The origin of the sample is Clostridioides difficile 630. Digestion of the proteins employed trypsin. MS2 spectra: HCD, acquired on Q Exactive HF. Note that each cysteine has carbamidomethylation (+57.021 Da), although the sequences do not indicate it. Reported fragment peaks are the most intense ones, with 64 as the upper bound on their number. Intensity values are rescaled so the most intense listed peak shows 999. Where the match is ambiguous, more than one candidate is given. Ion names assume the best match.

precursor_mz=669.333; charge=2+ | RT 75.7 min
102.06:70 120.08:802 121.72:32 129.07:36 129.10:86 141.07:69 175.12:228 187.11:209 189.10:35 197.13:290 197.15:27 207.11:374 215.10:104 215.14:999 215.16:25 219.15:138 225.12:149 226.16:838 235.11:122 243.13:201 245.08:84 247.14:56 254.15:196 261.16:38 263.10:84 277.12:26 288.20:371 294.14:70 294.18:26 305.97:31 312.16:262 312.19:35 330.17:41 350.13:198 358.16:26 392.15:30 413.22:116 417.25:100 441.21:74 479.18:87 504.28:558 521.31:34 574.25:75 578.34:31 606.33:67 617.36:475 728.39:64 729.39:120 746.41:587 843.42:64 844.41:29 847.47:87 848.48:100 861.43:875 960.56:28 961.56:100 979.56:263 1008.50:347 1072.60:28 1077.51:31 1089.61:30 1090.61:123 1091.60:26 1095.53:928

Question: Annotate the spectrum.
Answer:
175.12: y(1)
288.20: y(2)
417.25: y(3)
504.28: y(4)
617.36: y(5)
746.41: y(6)
861.43: y(7)
1008.50: y(8)
1095.53: y(9)
243.13: b(2)
330.17: b(3)
728.39: y(6)-H2O
843.42: y(7)-H2O
844.41: y(7)-NH3
225.12: b(2)-H2O
312.16: b(3)-H2O
574.25: b(5)-H2O
102.06: a(1)
215.14: a(2)
207.11: internal SF-CO
235.11: internal SF
245.08: internal DE
263.10: internal FD
350.13: internal SFD
358.16: internal DEI
392.15: internal FDE
479.18: internal SFDE
120.08: immonium F

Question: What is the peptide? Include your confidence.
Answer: ELSFDEISEIR (99%)